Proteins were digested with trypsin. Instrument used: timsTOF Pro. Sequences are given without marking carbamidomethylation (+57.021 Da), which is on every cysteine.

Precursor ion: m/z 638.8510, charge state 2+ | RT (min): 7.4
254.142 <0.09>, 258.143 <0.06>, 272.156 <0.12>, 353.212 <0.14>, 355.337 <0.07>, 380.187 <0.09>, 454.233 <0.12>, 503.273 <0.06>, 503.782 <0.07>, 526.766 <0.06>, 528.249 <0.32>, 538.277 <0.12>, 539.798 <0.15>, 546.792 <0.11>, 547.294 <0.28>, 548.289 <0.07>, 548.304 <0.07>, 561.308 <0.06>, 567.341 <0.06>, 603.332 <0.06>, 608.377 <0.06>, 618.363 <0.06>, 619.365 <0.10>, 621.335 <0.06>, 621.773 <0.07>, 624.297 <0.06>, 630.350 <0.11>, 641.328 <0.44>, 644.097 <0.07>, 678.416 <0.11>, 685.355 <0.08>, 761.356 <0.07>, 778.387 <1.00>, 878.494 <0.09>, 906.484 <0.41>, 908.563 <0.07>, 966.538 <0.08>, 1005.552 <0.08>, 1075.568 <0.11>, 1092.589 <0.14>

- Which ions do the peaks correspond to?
  254.142: b_3-H2O
272.156: b_3
353.212: b_4-H2O
380.187: internal HLE
503.273: y_8^2
528.249: y_4
538.277: y_9-NH3^2
546.792: y_9^2
603.332: y_10^2
618.363: b_6-H2O
619.365: b_6-NH3
624.297: y_5-NH3
630.350: p-NH3^2
641.328: y_5
761.356: y_6-NH3
778.387: y_6
878.494: b_8
906.484: y_7
1005.552: y_8
1075.568: y_9-NH3
1092.589: y_9

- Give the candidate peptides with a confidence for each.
  ALSVKHLESHR, almost certain, 99%

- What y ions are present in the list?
  y4, y5, y6, y7, y8, y9 and y10.

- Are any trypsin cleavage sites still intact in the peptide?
  Cleavage was missed after K5, for a total of 1.

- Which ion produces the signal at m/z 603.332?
  m/z: 603.332 | Ion: y_10^2 | Description: the last 10 residues (LSVKHLESHR), charge 2+

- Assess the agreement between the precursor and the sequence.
  Using the theoretical m/z of 638.8597, one obtains an error of -13.6 ppm.